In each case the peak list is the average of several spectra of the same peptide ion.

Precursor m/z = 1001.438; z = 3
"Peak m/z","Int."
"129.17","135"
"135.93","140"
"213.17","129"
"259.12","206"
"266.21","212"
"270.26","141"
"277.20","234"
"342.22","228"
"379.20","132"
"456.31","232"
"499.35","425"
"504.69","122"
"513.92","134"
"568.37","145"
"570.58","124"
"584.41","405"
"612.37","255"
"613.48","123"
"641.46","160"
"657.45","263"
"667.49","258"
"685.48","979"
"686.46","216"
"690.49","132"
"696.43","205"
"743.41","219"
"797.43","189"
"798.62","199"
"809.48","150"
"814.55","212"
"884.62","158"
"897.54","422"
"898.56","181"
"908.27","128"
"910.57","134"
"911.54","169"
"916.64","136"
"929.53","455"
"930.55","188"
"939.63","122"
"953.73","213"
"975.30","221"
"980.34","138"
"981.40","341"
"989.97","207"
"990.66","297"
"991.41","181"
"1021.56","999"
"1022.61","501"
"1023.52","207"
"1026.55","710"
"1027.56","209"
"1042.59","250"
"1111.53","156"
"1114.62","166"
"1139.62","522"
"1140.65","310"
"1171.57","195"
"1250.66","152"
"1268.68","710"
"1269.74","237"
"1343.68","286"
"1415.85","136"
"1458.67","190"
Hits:
1. LRGEQTPDELEM(ox)EDGDEIDAMLHQTGG 0.99
Mods: oxidation on M12
Elemental formula: C121H192N34O51S2
Calculated monoisotopic mass: 3001.2917 Da
Bond coverage: 18 of 26
Residues the ladder does not order: L1-R2, G3-E4, P7-D8, G15-D16, H23-G27
Matched peaks: {"b2(2+)": 135.93, "b2": 270.26, "b4": 456.31, "y5": 499.35, "b9(2+)": 513.92, "b10(2+)": 570.58, "b5": 584.41, "y6": 612.37, "y6+i": 613.48, "a6": 657.45, "b6-18": 667.49, "b6": 685.48, "b6+i": 686.46, "y7": 743.41, "y8-17": 797.43, "y8": 814.55, "b8": 897.54, "b8+i": 898.56, "y9-18": 911.54, "b16(2+)": 916.64, "y9": 929.53, "y9+i": 930.55, "b17(2+)": 981.40, "b9": 1026.55, "b9+i": 1027.56, "y10": 1042.59, "b10": 1139.62, "b10+i": 1140.65, "y11": 1171.57, "b11-18": 1250.66, "b11": 1268.68, "b11+i": 1269.74, "y13": 1343.68, "b12": 1415.85, "y14": 1458.67}

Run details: The sample material stems from Zea mays. Ions fragmented via HCD. Fragment tolerance: 0.5 m/z.